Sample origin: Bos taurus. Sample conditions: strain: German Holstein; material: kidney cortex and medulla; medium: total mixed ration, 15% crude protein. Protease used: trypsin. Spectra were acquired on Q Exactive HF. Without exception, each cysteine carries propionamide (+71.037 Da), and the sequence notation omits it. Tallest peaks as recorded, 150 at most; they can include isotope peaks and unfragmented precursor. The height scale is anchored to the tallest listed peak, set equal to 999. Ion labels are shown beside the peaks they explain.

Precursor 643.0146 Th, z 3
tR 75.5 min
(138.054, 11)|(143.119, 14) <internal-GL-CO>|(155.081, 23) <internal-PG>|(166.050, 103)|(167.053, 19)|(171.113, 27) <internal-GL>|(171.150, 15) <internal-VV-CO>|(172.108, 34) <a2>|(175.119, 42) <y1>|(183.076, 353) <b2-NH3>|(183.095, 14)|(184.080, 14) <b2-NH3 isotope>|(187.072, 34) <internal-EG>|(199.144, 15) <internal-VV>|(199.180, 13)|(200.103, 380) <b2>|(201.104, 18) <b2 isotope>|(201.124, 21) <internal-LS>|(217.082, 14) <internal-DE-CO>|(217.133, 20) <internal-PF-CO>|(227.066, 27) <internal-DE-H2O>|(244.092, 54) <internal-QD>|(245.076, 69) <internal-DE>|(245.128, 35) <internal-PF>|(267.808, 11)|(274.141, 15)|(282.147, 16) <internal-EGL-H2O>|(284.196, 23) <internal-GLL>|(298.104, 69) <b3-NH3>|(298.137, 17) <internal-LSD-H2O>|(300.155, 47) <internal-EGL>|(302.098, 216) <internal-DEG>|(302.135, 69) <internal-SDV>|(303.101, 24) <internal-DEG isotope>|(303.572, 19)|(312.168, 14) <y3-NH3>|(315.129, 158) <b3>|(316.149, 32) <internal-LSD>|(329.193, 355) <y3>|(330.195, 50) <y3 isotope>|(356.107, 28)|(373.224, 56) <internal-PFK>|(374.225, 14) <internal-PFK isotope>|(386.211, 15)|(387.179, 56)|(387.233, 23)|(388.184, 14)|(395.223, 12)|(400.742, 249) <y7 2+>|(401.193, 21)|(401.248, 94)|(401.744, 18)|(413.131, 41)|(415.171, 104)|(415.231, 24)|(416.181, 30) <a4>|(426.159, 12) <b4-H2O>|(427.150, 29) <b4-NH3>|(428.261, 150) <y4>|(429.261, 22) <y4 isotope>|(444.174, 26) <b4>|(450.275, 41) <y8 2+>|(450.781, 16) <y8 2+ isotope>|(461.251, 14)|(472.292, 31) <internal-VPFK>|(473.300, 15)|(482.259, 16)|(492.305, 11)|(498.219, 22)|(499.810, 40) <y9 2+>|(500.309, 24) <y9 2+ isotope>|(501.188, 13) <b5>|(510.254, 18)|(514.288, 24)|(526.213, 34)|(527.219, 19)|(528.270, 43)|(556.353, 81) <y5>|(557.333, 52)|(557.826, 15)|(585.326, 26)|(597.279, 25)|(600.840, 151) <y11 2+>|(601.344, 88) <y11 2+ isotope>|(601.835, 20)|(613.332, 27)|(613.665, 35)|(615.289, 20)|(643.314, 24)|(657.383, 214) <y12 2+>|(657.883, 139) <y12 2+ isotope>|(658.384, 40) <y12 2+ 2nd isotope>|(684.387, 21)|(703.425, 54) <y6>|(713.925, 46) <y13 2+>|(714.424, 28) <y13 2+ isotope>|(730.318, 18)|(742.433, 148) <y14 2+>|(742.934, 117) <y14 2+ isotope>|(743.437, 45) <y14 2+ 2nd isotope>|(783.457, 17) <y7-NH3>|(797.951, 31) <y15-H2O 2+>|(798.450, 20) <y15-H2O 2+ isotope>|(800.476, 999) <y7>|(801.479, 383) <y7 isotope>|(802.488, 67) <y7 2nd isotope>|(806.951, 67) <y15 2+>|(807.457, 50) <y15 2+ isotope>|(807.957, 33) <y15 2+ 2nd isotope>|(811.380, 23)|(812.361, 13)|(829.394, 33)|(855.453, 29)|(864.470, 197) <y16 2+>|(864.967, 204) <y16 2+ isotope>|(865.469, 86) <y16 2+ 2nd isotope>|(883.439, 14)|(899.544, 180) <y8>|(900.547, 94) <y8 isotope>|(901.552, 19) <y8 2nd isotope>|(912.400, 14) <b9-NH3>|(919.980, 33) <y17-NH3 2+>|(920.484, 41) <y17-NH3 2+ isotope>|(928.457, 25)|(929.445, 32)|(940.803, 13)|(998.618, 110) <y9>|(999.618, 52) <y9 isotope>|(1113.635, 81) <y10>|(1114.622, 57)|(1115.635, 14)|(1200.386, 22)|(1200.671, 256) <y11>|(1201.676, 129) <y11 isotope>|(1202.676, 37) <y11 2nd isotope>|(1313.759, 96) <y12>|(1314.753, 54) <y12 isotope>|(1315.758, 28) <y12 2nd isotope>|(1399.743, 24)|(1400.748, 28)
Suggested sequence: AQDEGLLSDVVPFKVPGR, almost certain
Precursor mass error: +0.5 ppm
Share of listed intensity explained: 84%
Cleavages seen: 15 of 17
Protein: Trifunctional enzyme subunit beta, mitochondrial (HADHB, O46629)
Taxon: Bos taurus
Measured neutral mass: 1926.022 Da
Stretches of unproven order: A1-Q2, P16-G17